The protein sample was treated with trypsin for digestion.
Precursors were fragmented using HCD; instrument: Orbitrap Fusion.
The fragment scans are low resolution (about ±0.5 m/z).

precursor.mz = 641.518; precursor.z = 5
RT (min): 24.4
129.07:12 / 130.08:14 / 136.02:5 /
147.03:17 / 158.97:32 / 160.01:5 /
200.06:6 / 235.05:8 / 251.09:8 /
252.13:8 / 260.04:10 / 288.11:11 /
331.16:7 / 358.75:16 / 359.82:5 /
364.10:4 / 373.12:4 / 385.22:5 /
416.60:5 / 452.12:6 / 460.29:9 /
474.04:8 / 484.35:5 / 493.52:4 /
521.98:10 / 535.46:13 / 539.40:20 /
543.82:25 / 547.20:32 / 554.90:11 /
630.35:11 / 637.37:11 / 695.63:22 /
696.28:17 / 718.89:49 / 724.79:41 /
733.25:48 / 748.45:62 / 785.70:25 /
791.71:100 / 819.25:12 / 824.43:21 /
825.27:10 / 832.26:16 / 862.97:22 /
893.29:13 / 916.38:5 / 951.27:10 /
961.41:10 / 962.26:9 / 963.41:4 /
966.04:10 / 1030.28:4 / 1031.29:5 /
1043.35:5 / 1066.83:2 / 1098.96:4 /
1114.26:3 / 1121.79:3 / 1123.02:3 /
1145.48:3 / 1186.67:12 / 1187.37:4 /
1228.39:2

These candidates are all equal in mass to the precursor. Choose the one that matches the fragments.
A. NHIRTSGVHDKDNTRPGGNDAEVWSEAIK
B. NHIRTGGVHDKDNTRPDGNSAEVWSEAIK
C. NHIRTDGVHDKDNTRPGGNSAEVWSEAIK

C, sequence NHIRTDGVHDKDNTRPGGNSAEVWSEAIK.

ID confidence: very strong, 99%
Fragment annotation: y1 at 147.03; y2 at 260.04; y3 at 331.16; y4 at 460.29; y5 at 547.20; y6 at 733.25; y7 at 832.26; y7++ at 416.60; y8 at 961.41; y18++ at 966.04; b8 at 893.29; b10 at 1145.48; b11++ at 637.37; b14+++ at 535.46; b19++ at 1043.35; b19+++ at 695.63; b20+++ at 724.79; b21++ at 1121.79; b21+++ at 748.45; b22++ at 1186.67; b23+++ at 824.43; y1-H2O at 129.07; b2-NH3 at 235.05; b22+++ or y15-H2O++ at 791.71; imm(W) at 158.97